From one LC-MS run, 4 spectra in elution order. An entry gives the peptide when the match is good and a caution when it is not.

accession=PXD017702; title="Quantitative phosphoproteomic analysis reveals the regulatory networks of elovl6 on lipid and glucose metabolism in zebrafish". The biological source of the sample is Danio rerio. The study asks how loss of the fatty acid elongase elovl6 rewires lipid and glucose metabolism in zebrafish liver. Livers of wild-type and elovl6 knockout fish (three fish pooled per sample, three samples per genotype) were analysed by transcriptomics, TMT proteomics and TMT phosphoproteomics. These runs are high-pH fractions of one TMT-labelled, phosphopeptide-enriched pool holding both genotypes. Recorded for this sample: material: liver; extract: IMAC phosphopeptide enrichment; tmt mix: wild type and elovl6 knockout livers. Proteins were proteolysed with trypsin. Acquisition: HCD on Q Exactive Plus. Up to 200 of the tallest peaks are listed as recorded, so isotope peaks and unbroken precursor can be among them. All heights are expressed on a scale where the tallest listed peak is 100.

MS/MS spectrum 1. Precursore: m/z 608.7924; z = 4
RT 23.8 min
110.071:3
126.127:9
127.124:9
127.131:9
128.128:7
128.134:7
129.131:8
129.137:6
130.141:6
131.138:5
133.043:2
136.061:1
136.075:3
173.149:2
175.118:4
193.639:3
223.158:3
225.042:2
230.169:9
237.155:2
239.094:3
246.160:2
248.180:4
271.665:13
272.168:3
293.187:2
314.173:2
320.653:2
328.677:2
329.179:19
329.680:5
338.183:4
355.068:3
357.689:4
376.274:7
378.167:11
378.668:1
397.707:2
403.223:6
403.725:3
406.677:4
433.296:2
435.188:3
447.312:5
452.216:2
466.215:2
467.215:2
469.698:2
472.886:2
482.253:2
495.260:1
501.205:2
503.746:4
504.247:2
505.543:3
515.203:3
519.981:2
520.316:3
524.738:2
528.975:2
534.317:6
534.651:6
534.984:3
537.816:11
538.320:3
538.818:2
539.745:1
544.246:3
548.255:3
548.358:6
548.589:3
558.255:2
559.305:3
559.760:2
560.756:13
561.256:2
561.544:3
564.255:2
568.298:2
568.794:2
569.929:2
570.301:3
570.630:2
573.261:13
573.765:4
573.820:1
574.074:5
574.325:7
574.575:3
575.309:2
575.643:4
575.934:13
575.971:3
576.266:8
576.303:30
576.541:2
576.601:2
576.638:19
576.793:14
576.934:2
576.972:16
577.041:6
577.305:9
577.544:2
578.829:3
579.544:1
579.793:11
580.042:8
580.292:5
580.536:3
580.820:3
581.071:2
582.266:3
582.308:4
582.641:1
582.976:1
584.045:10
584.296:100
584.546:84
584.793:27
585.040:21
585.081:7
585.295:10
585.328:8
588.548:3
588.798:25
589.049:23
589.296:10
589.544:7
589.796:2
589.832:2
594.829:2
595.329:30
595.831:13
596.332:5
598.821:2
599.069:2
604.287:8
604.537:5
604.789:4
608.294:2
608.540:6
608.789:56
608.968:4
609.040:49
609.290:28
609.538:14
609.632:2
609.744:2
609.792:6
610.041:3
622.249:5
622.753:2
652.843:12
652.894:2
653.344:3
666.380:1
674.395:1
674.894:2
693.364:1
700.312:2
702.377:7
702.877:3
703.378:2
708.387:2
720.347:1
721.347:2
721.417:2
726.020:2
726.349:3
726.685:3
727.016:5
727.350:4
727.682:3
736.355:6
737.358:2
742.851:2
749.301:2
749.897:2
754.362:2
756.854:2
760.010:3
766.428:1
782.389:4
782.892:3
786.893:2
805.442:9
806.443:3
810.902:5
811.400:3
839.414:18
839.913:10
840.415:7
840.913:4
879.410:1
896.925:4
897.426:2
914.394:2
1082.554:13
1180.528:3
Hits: {"[TMT6plex]-RSS[Phospho]DGGC[Carbamidomethyl]VDDRLPC[Carbamidomethyl]TAK[TMT6plex]": "80%", "[TMT6plex]-RS[Phospho]SDGGC[Carbamidomethyl]VDDRLPC[Carbamidomethyl]TAK[TMT6plex]": "15%"}
Same sequence; the site is what is uncertain.
Assigned peaks for the leading candidate:
| m/z | ion |
|---|---|
| 126.127 | tag reporter |
| 127.124 | tag reporter |
| 127.131 | tag reporter |
| 128.128 | tag reporter |
| 128.134 | tag reporter |
| 129.131 | tag reporter |
| 129.137 | tag reporter |
| 130.141 | tag reporter |
| 131.138 | tag reporter |
| 133.043 | imm(C(cam)) |
| 193.639 | b1++ |
| 230.169 | whole tag |
| 237.155 | b2++ |
| 271.665 | b3-H3PO4++ |
| 272.168 | b3-H3PO4++ 13C |
| 320.653 | b3++ |
| 329.179 | b4-H3PO4++ |
| 329.680 | b4-H3PO4++ 13C |
| 357.689 | b5-H3PO4++ |
| 376.274 | y1 |
| 378.167 | b4++ |
| 378.668 | b4++ 13C |
| 403.223 | y5++ |
| 403.725 | y5++ 13C |
| 406.677 | b5++ |
| 435.188 | b6++ |
| 447.312 | y2 |
| 466.215 | b7-H3PO4++ |
| 505.543 | b11+++ |
| 515.203 | b7++ |
| 537.816 | y7++ |
| 538.320 | y7++ 13C |
| 538.818 | y7++ 13C2 |
| 548.358 | y3 |
| 573.261 | b9-H3PO4++ |
| 573.765 | b9-H3PO4++ 13C |
| 584.296 | parent-H3PO4++++ |
| 584.546 | parent-H3PO4++++ 13C |
| 584.793 | parent-H3PO4++++ 13C2 |
| 585.040 | parent-H3PO4++++ 13C3 |
| 595.329 | y8++ |
| 595.831 | y8++ 13C |
| 596.332 | y8++ 13C2 |
| 604.287 | parent-H2O++++ |
| 604.537 | parent-NH3++++ |
| 604.789 | parent-NH3++++ 13C |
| 608.789 | parent++++ |
| 609.040 | parent++++ 13C |
| 609.290 | parent++++ 13C2 |
| 609.538 | parent++++ 13C3 |
| 622.249 | b9++ |
| 622.753 | b9++ 13C |
| 652.843 | y9++ |
| 653.344 | y9++ 13C |
| 702.377 | y10++ |
| 702.877 | y10++ 13C |
| 703.378 | y10++ 13C2 |
| 708.387 | y4 |
| 749.301 | b11-NH3++ |
| 782.389 | y11++ |
| 782.892 | y11++ 13C |
| 805.442 | y5 |
| 806.443 | y5 13C |
| 810.902 | y12++ |
| 811.400 | y12++ 13C |
| 839.414 | y13++ |
| 839.913 | y13++ 13C |
| 840.415 | y13++ 13C2 |
| 840.913 | y13++ 13C3 |
| 896.925 | y14++ |
| 897.426 | y14++ 13C |

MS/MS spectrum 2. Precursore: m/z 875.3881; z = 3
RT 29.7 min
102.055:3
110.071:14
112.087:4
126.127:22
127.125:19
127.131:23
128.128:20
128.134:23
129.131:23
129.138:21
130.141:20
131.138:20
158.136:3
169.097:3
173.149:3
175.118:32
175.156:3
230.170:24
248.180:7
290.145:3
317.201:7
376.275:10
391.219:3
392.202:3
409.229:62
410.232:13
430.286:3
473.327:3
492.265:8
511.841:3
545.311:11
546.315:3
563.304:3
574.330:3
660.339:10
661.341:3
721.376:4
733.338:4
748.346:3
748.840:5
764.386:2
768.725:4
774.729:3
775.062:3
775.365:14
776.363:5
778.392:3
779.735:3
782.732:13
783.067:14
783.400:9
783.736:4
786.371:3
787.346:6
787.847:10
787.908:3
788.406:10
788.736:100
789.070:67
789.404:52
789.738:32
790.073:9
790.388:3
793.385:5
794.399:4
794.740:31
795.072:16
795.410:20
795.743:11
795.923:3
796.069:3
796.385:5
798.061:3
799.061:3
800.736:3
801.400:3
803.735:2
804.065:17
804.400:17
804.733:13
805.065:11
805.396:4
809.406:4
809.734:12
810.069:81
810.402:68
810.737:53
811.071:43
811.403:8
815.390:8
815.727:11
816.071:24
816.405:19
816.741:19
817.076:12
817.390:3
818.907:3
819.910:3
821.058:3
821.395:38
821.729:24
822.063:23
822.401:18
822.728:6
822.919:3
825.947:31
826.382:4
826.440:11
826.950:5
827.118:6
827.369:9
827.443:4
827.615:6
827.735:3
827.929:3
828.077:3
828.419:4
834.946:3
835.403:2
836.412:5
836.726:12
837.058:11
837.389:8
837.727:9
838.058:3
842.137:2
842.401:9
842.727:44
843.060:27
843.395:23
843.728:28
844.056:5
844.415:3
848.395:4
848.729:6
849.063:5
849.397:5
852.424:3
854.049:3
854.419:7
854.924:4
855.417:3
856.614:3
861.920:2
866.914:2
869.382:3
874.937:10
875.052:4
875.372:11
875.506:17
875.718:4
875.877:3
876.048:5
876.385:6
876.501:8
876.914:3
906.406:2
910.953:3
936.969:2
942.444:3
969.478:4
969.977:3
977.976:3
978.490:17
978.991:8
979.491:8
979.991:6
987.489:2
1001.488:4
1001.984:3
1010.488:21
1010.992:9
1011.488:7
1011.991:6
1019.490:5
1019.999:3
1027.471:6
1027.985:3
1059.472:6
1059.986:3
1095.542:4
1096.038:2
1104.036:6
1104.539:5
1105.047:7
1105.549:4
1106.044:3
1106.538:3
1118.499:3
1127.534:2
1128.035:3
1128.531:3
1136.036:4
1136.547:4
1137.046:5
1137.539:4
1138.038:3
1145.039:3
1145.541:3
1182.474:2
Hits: {"[TMT6plex]-SIDDDMM[Oxidation]EVK[TMT6plex]S[Phospho]GTAT[Phospho]PHR": "98%"}
Elemental formula: C96[13C]8H174N26[15N]2O42P2S2 | Order taken from the database: M7-E8, V9-T15, P16-H17
Assigned peaks:
| m/z | ion |
|---|---|
| 102.055 | imm(E) |
| 110.071 | imm(H) |
| 112.087 | imm(R-NH3) |
| 126.127 | tag reporter |
| 127.125 | tag reporter |
| 127.131 | tag reporter |
| 128.128 | tag reporter |
| 128.134 | tag reporter |
| 129.131 | tag reporter |
| 129.138 | tag reporter |
| 130.141 | tag reporter |
| 131.138 | tag reporter |
| 175.118 | y1 |
| 230.170 | whole tag |
| 317.201 | b1 |
| 391.219 | y3-H2O |
| 392.202 | y3-NH3 |
| 409.229 | y3 |
| 410.232 | y3 13C |
| 430.286 | b2 |
| 492.265 | y4-H3PO4 |
| 545.311 | b3 |
| 546.315 | b3 13C |
| 563.304 | y5-H3PO4 |
| 660.339 | b4 |
| 661.341 | b4 13C |
| 721.376 | y7-H3PO4 |
| 775.365 | b5 |
| 776.363 | b5 13C |
| 842.727 | parent-H3PO4+++ |
| 843.060 | parent-H3PO4+++ 13C |
| 843.395 | parent-H3PO4+++ 13C2 |
| 843.728 | parent-H3PO4+++ 13C3 |
| 854.049 | parent-CH4SO+++ |
| 854.419 | b11-H3PO4++ |
| 854.924 | b11-H3PO4++ 13C |
| 869.382 | parent-H2O+++ |
| 906.406 | b6 |
| 1059.472 | b15-H3PO4++ |
| 1182.474 | b8 |

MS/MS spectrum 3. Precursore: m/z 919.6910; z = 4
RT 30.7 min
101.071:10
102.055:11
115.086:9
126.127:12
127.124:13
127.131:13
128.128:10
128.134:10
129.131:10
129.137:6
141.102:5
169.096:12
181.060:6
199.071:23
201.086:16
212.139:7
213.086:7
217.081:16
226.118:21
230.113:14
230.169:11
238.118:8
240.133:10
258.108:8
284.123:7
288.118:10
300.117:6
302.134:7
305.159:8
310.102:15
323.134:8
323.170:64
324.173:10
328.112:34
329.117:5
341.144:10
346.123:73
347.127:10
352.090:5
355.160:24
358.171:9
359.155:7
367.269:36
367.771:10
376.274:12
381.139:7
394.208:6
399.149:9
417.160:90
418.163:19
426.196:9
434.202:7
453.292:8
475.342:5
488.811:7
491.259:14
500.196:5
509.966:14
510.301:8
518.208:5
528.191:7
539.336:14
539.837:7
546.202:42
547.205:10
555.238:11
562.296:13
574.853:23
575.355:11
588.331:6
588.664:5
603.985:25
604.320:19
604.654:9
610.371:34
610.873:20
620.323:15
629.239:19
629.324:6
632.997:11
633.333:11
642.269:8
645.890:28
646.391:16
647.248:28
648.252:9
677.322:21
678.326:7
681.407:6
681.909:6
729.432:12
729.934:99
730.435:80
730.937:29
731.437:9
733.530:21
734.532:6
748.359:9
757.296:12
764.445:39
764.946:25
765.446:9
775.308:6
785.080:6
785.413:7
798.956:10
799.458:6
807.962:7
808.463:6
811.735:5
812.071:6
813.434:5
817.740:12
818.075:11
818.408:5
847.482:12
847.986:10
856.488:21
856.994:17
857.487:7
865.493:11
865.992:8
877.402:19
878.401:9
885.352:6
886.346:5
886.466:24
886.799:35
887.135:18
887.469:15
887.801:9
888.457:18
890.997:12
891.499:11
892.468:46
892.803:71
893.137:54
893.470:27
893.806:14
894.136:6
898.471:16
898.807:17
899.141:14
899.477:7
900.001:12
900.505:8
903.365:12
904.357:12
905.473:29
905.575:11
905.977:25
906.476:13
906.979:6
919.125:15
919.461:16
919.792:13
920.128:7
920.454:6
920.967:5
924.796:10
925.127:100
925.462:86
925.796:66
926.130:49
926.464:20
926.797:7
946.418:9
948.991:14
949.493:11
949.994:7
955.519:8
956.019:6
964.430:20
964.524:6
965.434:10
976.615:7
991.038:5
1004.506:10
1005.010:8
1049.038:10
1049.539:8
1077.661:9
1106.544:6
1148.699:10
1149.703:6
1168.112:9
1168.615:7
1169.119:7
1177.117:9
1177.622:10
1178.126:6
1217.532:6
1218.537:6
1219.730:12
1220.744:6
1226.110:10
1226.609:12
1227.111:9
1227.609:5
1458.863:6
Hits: {"[Acetyl]-SSEAETQQPPQPAADAESPSS[Phospho]PAAAATAGDK[TMT6plex]K[TMT6plex]": "98%"}
Elemental formula: C145[13C]8H246N39[15N]2O61P | Order taken from the database: S1-S2, P9-Q11, P12-A14, A16-E17, P19-S20, G29-D30
Assigned peaks:
| m/z | ion |
|---|---|
| 101.071 | imm(Q) |
| 102.055 | a1 |
| 126.127 | tag reporter |
| 127.124 | tag reporter |
| 127.131 | tag reporter |
| 128.128 | tag reporter |
| 128.134 | tag reporter |
| 129.131 | tag reporter |
| 129.137 | tag reporter |
| 141.102 | int. PA-CO |
| 169.096 | int. PA |
| 199.071 | b2-H2O |
| 201.086 | int. EA |
| 217.081 | b2 |
| 226.118 | int. QP |
| 230.113 | int. TQ |
| 230.169 | whole tag |
| 240.133 | int. PAA |
| 258.108 | int. AAD |
| 284.123 | int. AET-H2O |
| 288.118 | int. SEA |
| 302.134 | int. AET |
| 323.170 | int. QPP |
| 324.173 | int. QPP 13C |
| 328.112 | b3-H2O |
| 329.117 | b3-H2O 13C |
| 341.144 | int. ETQ-H2O |
| 346.123 | b3 |
| 347.127 | b3 13C |
| 352.090 | int. PSS[Phospho] |
| 355.160 | int. PAAD |
| 358.171 | int. TQQ |
| 359.155 | int. ETQ |
| 367.269 | y2++ |
| 367.771 | y2++ 13C |
| 376.274 | y1 |
| 394.208 | int. PQPA |
| 399.149 | b4-H2O |
| 417.160 | b4 |
| 418.163 | b4 13C |
| 426.196 | int. PAADA |
| 453.292 | y4++ |
| 488.811 | y5++ |
| 491.259 | int. PPQPA |
| 518.208 | a5 |
| 528.191 | b5-H2O |
| 539.336 | y6++ |
| 539.837 | y6++ 13C |
| 546.202 | b5 |
| 547.205 | b5 13C |
| 555.238 | int. PAADAE |
| 562.296 | int. PPQPAA |
| 574.853 | y7++ |
| 575.355 | y7++ 13C |
| 603.985 | y14+++ |
| 604.320 | y14+++ 13C |
| 604.654 | y14+++ 13C2 |
| 610.371 | y8++ |
| 610.873 | y8++ 13C |
| 629.239 | b6-H2O |
| 632.997 | y15+++ |
| 633.333 | y15+++ 13C |
| 645.890 | y9++ |
| 646.391 | y9++ 13C |
| 647.248 | b6 |
| 648.252 | b6 13C |
| 681.407 | y10++ |
| 681.909 | y10++ 13C |
| 729.934 | y11++ |
| 730.435 | y11++ 13C |
| 730.937 | y11++ 13C2 |
| 731.437 | y11++ 13C3 |
| 733.530 | y2 |
| 734.532 | y2 13C |
| 757.296 | b7-H2O |
| 764.445 | y12-H3PO4++ |
| 764.946 | y12-H3PO4++ 13C |
| 765.446 | y12-H3PO4++ 13C2 |
| 775.308 | b7 |
| 807.962 | y13-H3PO4++ |
| 808.463 | y13-H3PO4++ 13C |
| 813.434 | y12++ |
| 817.740 | y21+++ |
| 818.075 | y21+++ 13C |
| 818.408 | y21+++ 13C2 |
| 856.488 | y14-H3PO4++ |
| 856.994 | y14-H3PO4++ 13C |
| 885.352 | b8-H2O |
| 900.001 | y15-H3PO4++ |
| 900.505 | y15-H3PO4++ 13C |
| 903.365 | b8 |
| 905.473 | y14++ |
| 905.575 | y4 |
| 905.977 | y14++ 13C |
| 906.476 | y14++ 13C2 |
| 906.979 | y14++ 13C3 |
| 925.127 | y24+++ |
| 925.462 | y24+++ 13C |
| 925.796 | y24+++ 13C2 |
| 926.130 | y24+++ 13C3 |
| 948.991 | y15++ |
| 949.493 | y15++ 13C |
| 949.994 | y15++ 13C2 |
| 964.524 | y16-H3PO4++ |
| 976.615 | y5 |
| 1004.506 | y16-H2O++ |
| 1005.010 | y16-H2O++ 13C |
| 1049.038 | y17++ |
| 1049.539 | y17++ 13C |
| 1077.661 | y6 |
| 1106.544 | y18++ |
| 1148.699 | y7 |
| 1149.703 | y7 13C |
| 1177.117 | y21-H3PO4++ |
| 1177.622 | y21-H3PO4++ 13C |
| 1178.126 | y21-H3PO4++ 13C2 |
| 1219.730 | y8 |
| 1220.744 | y8 13C |
| 1226.110 | y21++ |
| 1226.609 | y21++ 13C |
| 1227.111 | y21++ 13C2 |
| 1227.609 | y21++ 13C3 |
| 1458.863 | y11 |

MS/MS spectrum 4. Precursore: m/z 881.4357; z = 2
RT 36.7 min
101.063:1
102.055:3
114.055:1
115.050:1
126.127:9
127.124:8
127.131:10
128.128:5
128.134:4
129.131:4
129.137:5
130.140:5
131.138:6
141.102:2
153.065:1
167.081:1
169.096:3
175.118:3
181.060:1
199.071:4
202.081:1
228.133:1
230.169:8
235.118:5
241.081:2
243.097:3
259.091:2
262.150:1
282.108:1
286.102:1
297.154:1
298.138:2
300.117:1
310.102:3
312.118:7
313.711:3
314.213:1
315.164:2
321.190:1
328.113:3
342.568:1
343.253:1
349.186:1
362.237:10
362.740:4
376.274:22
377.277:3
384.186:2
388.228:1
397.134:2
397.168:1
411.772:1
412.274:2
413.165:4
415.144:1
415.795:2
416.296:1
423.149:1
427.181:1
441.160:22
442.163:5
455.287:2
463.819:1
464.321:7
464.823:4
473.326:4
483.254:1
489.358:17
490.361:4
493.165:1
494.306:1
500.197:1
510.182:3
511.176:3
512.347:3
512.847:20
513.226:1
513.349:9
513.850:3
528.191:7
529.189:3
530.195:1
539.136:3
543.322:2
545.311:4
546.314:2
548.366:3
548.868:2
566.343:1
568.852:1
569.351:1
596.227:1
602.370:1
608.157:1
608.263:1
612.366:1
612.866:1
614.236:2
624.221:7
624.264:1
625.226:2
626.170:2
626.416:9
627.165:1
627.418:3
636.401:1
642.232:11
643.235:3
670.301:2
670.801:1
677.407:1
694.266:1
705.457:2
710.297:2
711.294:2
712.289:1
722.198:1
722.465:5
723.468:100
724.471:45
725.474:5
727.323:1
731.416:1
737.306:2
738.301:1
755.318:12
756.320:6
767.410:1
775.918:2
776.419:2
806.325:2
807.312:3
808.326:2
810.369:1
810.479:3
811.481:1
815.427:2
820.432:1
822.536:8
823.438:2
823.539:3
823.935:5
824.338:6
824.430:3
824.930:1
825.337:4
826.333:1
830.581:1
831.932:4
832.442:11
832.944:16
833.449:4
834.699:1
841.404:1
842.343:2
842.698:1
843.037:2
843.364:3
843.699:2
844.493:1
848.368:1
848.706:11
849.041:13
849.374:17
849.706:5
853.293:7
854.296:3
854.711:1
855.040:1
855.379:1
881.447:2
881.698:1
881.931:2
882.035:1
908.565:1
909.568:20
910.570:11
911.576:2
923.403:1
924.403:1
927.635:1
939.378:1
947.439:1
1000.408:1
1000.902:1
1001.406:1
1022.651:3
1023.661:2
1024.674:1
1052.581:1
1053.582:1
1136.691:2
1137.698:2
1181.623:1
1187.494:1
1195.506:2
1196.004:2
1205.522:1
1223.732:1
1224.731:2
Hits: {"[Acetyl]-AES[Phospho]ESNISVPHLK[TMT6plex]": "98%"}
Elemental formula: C70[13C]4H122N18[15N]O28P | Order taken from the database: S3-E4
Assigned peaks:
| m/z | ion |
|---|---|
| 102.055 | imm(E) |
| 114.055 | b1 |
| 126.127 | tag reporter |
| 127.124 | tag reporter |
| 127.131 | tag reporter |
| 128.128 | tag reporter |
| 128.134 | tag reporter |
| 129.131 | tag reporter |
| 129.137 | tag reporter |
| 130.140 | tag reporter |
| 131.138 | tag reporter |
| 202.081 | int. SN |
| 228.133 | int. NI |
| 230.169 | whole tag |
| 235.118 | int. PH |
| 243.097 | b2 |
| 297.154 | int. SNI-H2O |
| 312.118 | b3-H3PO4 |
| 315.164 | int. SNI |
| 376.274 | y1 |
| 377.277 | y1 13C |
| 441.160 | b4-H3PO4 |
| 442.163 | b4-H3PO4 13C |
| 455.287 | y6++ |
| 489.358 | y2 |
| 490.361 | y2 13C |
| 528.191 | b5-H3PO4 |
| 539.136 | b4 |
| 568.852 | y8++ |
| 569.351 | y8++ 13C |
| 608.157 | b5-H2O |
| 612.366 | y9++ |
| 612.866 | y9++ 13C |
| 626.170 | b5 |
| 626.416 | y3 |
| 627.418 | y3 13C |
| 642.232 | b6-H3PO4 |
| 643.235 | b6-H3PO4 13C |
| 705.457 | y4-H2O |
| 722.198 | b6-H2O |
| 723.468 | y4 |
| 724.471 | y4 13C |
| 725.474 | y4 13C2 |
| 755.318 | b7-H3PO4 |
| 756.320 | b7-H3PO4 13C |
| 775.918 | y12-H3PO4++ |
| 776.419 | y12-H3PO4++ 13C |
| 822.536 | y5 |
| 823.539 | y5 13C |
| 832.442 | parent-H3PO4++ |
| 832.944 | parent-H3PO4++ 13C |
| 833.449 | parent-H3PO4++ 13C2 |
| 842.343 | b8-H3PO4 |
| 853.293 | b7 |
| 854.296 | b7 13C |
| 909.568 | y6 |
| 910.570 | y6 13C |
| 911.576 | y6 13C2 |
| 1022.651 | y7 |
| 1023.661 | y7 13C |
| 1136.691 | y8 |
| 1137.698 | y8 13C |
| 1223.732 | y9 |
| 1224.731 | y9 13C |